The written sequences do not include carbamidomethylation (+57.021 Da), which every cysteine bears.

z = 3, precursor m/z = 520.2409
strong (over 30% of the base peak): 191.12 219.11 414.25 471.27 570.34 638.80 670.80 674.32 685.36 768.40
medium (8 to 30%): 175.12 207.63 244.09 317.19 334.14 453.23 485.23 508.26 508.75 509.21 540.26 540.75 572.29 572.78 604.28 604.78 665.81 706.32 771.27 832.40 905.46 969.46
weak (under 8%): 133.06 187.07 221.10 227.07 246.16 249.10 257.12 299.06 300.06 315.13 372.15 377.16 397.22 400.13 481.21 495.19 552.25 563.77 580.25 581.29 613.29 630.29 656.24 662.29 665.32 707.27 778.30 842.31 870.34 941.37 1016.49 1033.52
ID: FADQQHM[Oxidation]DVGPAAR
Certainty: secure
PTMs: oxidation on M7
Formula: C65H99N21O22S
Monoisotopic mass: 1557.6994 Da
Precursor mass error: +0.9 ppm
Cleavages seen: 12 of 13
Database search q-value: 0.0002
Protein match: Disks large-associated protein 3 (Dlgap3, Q6PFD5)
Position in protein: 17-30
Organism: Mus musculus
Order taken from the database: none
Assigned peaks:
  175.12 y1
  246.16 y2
  317.19 y3
  414.25 y4
  207.63 y4^2+
  471.27 y5
  570.34 y6
  685.36 y7
  832.40 y8
  969.46 y9
  485.23 y9^2+
  613.29 y11^2+
  670.80 y12^2+
  706.32 y13^2+
  219.11 b2
  334.14 b3
  495.19 b8^2+
  397.22 y4-17
  768.40 y8-64
  905.46 y9-64
  453.23 y9-64^2+
  1033.52 y10-64
  540.26 y10-18^2+
  540.75 y10-17^2+
  581.29 y11-64^2+
  604.28 y11-18^2+
  604.78 y11-17^2+
  638.80 y12-64^2+
  662.29 y12-17^2+
  674.32 y13-64^2+
  191.12 a2
  187.07 internal AD
  244.09 internal DQ
  257.12 internal QQ
  315.13 internal ADQ
  372.15 internal DQQ
  400.13 internal HM[Oxidation]D
  509.21 internal DQQH

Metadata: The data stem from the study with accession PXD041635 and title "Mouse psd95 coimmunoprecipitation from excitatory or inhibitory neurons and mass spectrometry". Species: Mus musculus. Experimental condition: genotype: PSD95-GFP knock-in, Cre in CaMKII excitatory neurons; neuron type: excitatory; extract: GFP nanobody pull-down of PSD95 complexes. enzyme=trypsin. MS instrument: LTQ | fragmentation: HCD.